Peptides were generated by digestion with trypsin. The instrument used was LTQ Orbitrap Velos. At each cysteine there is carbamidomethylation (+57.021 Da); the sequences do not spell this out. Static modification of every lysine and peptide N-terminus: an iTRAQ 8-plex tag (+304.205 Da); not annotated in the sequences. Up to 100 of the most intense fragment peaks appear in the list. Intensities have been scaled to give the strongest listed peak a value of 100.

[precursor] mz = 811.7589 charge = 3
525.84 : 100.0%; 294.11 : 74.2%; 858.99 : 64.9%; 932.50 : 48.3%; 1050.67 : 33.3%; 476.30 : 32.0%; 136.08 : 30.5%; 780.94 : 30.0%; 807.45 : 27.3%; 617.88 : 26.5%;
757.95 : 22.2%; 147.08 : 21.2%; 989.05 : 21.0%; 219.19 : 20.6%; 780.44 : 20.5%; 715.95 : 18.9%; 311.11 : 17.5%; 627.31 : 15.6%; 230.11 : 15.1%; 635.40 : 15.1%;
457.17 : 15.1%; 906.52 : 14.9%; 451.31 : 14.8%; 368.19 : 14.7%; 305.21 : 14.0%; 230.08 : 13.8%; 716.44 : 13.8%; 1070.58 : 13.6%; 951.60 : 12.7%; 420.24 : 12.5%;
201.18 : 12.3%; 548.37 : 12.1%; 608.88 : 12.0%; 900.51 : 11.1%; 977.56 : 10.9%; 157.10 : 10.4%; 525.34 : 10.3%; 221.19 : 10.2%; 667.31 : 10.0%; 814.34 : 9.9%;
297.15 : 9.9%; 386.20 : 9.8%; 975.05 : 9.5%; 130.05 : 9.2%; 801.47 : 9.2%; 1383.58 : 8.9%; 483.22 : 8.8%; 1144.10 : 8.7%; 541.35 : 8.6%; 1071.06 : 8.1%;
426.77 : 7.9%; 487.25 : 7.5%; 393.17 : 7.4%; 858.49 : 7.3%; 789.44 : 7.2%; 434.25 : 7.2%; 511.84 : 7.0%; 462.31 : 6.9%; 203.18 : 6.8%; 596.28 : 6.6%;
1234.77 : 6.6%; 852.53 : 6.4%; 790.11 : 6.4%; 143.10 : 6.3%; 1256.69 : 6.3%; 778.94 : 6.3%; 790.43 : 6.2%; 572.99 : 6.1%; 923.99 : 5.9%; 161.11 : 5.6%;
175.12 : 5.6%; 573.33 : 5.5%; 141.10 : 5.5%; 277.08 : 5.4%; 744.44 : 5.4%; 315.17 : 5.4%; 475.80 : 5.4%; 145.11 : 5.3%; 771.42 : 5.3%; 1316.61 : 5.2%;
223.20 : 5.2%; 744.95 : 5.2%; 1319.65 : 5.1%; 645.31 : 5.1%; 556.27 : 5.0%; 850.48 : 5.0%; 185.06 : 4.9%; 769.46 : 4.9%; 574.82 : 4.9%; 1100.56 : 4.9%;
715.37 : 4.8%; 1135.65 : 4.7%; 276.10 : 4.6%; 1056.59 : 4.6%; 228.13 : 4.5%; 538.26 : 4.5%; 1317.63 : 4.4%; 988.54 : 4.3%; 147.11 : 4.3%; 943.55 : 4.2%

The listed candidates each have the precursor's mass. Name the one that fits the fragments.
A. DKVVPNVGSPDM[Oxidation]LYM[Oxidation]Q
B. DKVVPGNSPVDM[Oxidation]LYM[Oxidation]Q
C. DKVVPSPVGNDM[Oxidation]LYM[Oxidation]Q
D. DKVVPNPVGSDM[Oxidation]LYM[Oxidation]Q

Choose C, DKVVPSPVGNDM[Oxidation]LYM[Oxidation]Q.

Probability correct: 0.99
Explained peaks:
- 525.84: b4²⁺
- 294.11: y2
- 858.99: b11²⁺
- 932.50: b12²⁺
- 1050.67: b4
- 476.30: b3²⁺
- 136.08: Imm-Y
- 617.88: b6²⁺
- 147.08: y1
- 989.05: b13²⁺
- 715.95: b8²⁺
- 311.11: YM[Oxidation] internal
- 230.11: y2-CH4SO
- 457.17: y3
- 368.19: PVGN internal
- 305.21: cleaved tag
- 1070.58: b14²⁺
- 951.60: b3
- 420.24: b1
- 608.88: b6-H2O²⁺
- 157.10: VG internal
- 130.05: y1-NH3
- 801.47: b10²⁺
- 1383.58: y12
- 483.22: PVGND internal
- 1144.10: b15²⁺
- 426.77: b2²⁺
- 393.17: y3-CH4SO
- 1234.77: b6
- 852.53: b2
- 923.99: b12-NH3²⁺
- 277.08: y2-NH3
- 850.48: b11-NH3²⁺
- 276.10: y2-H2O